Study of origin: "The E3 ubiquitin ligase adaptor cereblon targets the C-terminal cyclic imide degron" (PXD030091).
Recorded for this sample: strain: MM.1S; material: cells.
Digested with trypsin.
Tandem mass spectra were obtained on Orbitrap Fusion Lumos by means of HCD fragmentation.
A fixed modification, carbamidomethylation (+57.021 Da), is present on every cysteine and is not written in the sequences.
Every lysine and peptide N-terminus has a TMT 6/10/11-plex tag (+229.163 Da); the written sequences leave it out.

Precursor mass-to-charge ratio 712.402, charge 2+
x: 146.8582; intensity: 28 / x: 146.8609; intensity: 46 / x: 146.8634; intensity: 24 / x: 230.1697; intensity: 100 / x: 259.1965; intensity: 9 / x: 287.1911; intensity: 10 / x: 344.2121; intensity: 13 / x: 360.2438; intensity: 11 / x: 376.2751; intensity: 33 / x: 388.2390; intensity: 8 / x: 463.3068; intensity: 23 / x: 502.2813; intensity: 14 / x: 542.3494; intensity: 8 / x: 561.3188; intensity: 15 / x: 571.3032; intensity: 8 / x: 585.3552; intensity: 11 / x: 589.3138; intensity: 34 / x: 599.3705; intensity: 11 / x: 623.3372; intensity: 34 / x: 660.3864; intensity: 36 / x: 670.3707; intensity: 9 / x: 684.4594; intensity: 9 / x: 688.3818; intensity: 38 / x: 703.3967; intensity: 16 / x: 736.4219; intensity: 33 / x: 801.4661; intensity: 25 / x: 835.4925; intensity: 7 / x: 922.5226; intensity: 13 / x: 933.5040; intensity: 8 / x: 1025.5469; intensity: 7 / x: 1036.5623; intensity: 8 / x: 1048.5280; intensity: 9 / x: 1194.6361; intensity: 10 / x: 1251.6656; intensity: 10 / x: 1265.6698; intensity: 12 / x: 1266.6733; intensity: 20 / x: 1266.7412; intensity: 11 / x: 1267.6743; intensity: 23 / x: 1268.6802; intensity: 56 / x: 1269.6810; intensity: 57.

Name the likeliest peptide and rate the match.
#1 GTNSVICSK (0.99)

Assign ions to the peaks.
{"cleaved tag": 230.17, "a1": 259.20, "b1": 287.19, "a2": 360.24, "y1": 376.28, "b2": 388.24, "y2": 463.31, "b3": 502.28, "a4": 561.32, "b4-H2O": 571.30, "b4": 589.31, "y3": 623.34, "a5": 660.39, "b5-H2O": 670.37, "b5": 688.38, "prec-H2O^2": 703.40, "y4": 736.42, "b6": 801.47, "y5": 835.49, "y6": 922.52, "y7": 1036.56, "b8": 1048.53}

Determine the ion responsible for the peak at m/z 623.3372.
m/z 623.3372 is y3: the last 3 residues (CSK), charge 1+.

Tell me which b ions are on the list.
b1, b2, b3, b4, b5, b6 and b8.

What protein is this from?
Small ribosomal subunit protein mS31 (MRPS31, Q92665, Homo sapiens), residues 61 to 69.